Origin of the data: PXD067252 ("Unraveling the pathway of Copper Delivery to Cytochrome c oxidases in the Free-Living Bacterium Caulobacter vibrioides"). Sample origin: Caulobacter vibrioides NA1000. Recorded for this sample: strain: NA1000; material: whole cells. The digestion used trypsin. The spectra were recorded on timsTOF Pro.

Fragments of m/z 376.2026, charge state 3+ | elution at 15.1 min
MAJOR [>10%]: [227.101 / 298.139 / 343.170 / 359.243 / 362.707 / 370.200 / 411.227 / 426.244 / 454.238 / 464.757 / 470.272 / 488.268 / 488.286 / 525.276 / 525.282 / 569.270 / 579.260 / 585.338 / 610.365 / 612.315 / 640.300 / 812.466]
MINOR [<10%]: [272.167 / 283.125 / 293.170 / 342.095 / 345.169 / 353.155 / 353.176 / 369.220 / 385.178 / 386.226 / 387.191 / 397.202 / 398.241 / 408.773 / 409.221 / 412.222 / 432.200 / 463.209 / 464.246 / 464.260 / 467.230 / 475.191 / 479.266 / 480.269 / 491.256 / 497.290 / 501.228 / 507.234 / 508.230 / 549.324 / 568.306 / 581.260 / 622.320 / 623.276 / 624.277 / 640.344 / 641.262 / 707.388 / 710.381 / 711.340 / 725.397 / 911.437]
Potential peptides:
1) QADARPEAIR (0.98)
Molecular formula: C46H79N17O16
Error: -2.7 ppm
Matched intensity: 41%
Bond coverage: 5 of 9
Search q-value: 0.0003
Neutral mass: 1125.586 Da
Annotated peaks: y5++ 293.170 | int PEA 298.139 | y3 359.243 | y6-NH3++ 362.707 | prec-H2O+++ 370.200 | int PEAI 411.227 | y8++ 464.260 | y4-H2O 470.272 | y4 488.286 | y9-NH3++ 491.256 | y5-NH3 568.306 | y5 585.338 | y7 812.466